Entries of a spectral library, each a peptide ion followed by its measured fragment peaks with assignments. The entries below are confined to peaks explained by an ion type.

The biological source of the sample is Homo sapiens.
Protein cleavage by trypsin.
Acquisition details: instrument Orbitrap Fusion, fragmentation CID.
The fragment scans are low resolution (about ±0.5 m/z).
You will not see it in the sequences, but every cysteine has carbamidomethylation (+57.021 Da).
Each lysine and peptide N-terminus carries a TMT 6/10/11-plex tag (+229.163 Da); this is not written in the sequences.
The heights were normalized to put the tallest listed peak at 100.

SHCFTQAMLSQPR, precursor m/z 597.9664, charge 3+
272.17 = 7.7 [y2+]
400.26 = 6.7 [y3+]
422.84 = 15.5 [b5-H2O++]
431.69 = 12.6 [b5++]
454.32 = 6.9 [b2+]
487.09 = 48.7 [y4+]
495.88 = 38.7 [b6++]
516.30 = 2.1 [y9++]
522.53 = 15.5 [b7-H2O++ or b7-NH3++]
531.57 = 100.0 [b7++]
614.22 = 3.2 [b3+]
653.44 = 19.7 [b9++]
696.85 = 8.9 [b10++]
731.52 = 29.5 [y6+]
752.05 = 8.4 [b11-H2O++]
761.02 = 17.3 [b11++]
802.28 = 21.3 [y7+]
803.36 = 5.5 [y7+ iso1]
862.22 = 4.1 [b5+]
Reliability: firm, 99%

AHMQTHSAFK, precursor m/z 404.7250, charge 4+
341.59 = 73.0 [b7+++ or y4++]
350.05 = 57.5 [y7+++]
365.46 = 100.0 [b8+++]
376.31 = 65.1 [y1+]
393.70 = 78.7 [y8+++]
438.28 = 37.0 [b2+]
460.59 = 10.1 [y6++]
468.33 = 26.9 [b6++]
511.79 = 16.7 [b7++]
523.30 = 88.0 [y2+]
547.43 = 20.9 [b8++]
589.97 = 10.1 [y8++]
594.33 = 11.2 [y3+]
Reliability: firm, 99%

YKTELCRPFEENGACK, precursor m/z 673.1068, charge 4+
376.25 = 13.1 [y1+]
377.27 = 2.4 [y1+ iso1]
536.38 = 9.4 [y2+]
595.16 = 12.7 [b10+++]
638.48 = 100.0 [b11+++]
640.64 = 56.4 [y9++]
646.51 = 10.2 [y4-H2O+]
664.68 = 55.5 [y4+]
778.40 = 6.5 [y5+]
Reliability: firm, 99%